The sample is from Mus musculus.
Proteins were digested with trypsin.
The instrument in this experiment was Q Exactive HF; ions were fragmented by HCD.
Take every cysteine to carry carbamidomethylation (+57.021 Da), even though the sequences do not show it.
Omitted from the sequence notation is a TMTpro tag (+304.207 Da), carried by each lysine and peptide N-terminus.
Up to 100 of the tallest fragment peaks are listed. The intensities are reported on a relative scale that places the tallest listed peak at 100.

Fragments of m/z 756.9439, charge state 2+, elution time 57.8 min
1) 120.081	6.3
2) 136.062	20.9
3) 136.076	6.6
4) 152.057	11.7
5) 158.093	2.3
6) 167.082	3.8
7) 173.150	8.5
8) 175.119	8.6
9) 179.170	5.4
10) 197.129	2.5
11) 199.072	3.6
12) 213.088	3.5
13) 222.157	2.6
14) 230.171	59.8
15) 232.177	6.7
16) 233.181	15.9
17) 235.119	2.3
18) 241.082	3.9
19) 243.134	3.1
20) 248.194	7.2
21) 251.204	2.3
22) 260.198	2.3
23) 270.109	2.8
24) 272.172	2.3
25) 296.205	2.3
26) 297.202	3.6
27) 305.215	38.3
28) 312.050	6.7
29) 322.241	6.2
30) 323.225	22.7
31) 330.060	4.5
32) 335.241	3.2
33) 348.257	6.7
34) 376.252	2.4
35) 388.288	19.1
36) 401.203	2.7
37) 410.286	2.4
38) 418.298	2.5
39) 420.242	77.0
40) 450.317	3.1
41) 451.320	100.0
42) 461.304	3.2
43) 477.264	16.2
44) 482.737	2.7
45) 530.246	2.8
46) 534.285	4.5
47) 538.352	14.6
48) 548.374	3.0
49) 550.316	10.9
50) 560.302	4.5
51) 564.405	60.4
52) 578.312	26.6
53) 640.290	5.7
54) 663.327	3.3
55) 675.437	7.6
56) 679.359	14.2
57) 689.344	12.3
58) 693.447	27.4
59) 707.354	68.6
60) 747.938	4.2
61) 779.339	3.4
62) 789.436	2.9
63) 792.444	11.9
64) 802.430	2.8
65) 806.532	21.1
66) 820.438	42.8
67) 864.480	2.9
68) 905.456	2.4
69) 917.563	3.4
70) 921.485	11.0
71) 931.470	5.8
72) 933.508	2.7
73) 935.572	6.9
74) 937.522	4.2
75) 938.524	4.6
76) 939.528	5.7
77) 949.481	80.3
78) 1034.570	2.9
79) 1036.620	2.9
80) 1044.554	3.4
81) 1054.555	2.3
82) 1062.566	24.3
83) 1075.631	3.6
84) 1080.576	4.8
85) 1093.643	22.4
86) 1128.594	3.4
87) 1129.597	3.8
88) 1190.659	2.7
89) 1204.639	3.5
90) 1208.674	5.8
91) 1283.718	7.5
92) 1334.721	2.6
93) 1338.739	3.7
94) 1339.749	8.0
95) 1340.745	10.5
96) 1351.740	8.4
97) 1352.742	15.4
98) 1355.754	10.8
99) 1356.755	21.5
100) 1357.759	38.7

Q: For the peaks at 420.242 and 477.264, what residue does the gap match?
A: With a residue mass of 57.021, glycine (G) matches the gap of 57.022.

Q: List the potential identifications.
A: DGTELELK
Certainty: high, 99%
Alternative assignments: none

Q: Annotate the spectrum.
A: internal EL (243.134); intact tag (305.215); internal GTEL (401.203); b1 (420.242); y1 (451.320); b2 (477.264); a3 (550.316); b3-18 (560.302); y2 (564.405); b3 (578.312); y3-18 (675.437); a4 (679.359); b4-18 (689.344); y3 (693.447); b4 (707.354); precursor-18^2+ (747.938); a5 (792.444); b5-18 (802.430); y4 (806.532); b5 (820.438); y5-18 (917.563); a6 (921.485); b6-18 (931.470); y5 (935.572); b6 (949.481); a7 (1034.570); y6 (1036.620); b7-18 (1044.554); b7 (1062.566); y7-18 (1075.631); y7 (1093.643)

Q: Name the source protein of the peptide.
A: Delta(14)-sterol reductase LBR (Lbr, Q3U9G9), residues 43 to 50.

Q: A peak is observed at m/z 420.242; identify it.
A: The peak at m/z 420.242 comes from b1, that is, the first residue (D), charge 1+.

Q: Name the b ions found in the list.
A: b1, b2, b3, b4, b5, b6 and b7.